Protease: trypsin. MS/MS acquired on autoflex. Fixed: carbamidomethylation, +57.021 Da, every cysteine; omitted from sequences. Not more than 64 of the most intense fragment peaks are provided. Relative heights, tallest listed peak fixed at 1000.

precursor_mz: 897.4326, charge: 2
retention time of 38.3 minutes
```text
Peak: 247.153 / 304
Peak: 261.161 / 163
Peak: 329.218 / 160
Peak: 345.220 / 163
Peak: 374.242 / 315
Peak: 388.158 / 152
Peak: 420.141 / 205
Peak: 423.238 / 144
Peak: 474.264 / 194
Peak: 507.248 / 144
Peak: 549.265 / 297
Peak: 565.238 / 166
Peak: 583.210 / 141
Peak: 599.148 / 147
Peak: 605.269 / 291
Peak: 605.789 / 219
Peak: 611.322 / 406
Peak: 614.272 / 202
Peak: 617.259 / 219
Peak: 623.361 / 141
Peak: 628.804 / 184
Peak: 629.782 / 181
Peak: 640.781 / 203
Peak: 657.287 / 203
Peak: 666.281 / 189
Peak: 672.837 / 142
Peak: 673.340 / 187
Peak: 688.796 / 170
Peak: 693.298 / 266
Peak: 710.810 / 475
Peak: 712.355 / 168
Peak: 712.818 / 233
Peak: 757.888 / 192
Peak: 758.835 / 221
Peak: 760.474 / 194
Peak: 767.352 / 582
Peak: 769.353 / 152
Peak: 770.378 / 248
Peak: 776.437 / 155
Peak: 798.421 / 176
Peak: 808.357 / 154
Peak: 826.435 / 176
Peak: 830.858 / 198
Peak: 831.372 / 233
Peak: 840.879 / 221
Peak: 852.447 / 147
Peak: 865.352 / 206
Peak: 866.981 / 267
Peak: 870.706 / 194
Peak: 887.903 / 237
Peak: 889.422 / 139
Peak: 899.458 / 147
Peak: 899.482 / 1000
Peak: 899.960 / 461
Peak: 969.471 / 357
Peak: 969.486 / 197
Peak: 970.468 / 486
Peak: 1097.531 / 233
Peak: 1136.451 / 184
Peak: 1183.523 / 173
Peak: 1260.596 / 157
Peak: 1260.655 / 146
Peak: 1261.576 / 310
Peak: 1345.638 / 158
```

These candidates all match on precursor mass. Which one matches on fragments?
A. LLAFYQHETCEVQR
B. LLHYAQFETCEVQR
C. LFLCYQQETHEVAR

LFLCYQQETHEVAR, labeled C. Matched b and y ions: 1 for A, 1 for B and 13 for C.

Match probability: 0.99
Marked peaks:
y12++: 767.352
y11++: 710.810
y5: 611.322
y8: 969.471
b3: 374.242
y9++: 549.265
y9: 1097.531
y12-NH3++: 758.835
y13++: 840.879
y4: 474.264
b9: 1183.523
y6: 712.355
int LCYQ: 565.238
b2: 261.161
y3: 345.220
y10: 1260.596
b6-NH3: 808.357